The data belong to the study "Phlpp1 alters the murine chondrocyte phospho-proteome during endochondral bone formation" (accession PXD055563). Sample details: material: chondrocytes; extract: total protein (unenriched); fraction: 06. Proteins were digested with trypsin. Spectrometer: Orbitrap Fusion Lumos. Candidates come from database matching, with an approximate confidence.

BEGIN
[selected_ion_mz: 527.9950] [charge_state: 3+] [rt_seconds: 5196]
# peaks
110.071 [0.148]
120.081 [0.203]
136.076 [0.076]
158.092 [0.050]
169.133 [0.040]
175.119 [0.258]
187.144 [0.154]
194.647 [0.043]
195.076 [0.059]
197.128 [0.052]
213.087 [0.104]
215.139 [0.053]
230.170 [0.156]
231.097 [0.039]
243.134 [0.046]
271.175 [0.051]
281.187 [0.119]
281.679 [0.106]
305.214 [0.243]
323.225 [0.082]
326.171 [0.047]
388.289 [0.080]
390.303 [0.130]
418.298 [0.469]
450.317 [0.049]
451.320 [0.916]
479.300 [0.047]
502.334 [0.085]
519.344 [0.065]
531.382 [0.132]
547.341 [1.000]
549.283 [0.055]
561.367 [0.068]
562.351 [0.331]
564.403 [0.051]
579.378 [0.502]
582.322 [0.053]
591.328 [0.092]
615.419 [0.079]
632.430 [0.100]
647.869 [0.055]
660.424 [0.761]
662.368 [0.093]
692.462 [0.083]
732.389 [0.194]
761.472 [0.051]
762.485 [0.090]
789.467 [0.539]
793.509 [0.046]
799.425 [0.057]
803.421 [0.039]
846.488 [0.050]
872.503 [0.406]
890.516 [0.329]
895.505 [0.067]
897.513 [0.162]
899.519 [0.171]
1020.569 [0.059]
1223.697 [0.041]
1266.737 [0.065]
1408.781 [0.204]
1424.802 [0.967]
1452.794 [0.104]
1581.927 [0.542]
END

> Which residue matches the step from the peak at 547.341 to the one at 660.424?
The spacing comes out at 113.083. That corresponds to leucine or isoleucine (L/I), residue mass 113.084.

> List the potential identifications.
{"[TMTpro]-IEIETLQK[TMTpro]": 0.99}

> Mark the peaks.
547.341: b2
451.320: y1
660.424: b3
789.467: b4
579.378: y2
418.298: b1
872.503: b5-H2O
562.351: y2-NH3
890.516: b5
305.214: whole tag
187.144: internal TL-CO
390.303: a1
281.679: y2-NH3++
213.087: internal ET-H2O
632.430: a3
692.462: y3
561.367: y2-H2O
519.344: a2
215.139: internal TL
197.128: internal TL-H2O
761.472: a4
243.134: internal EI
793.509: y4
231.097: internal ET

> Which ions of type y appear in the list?
y1, y2, y3 and y4.

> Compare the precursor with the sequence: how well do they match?
Using the theoretical m/z of 527.9951, one obtains an error of -0.2 ppm.

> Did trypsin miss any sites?
Missed sites: 0.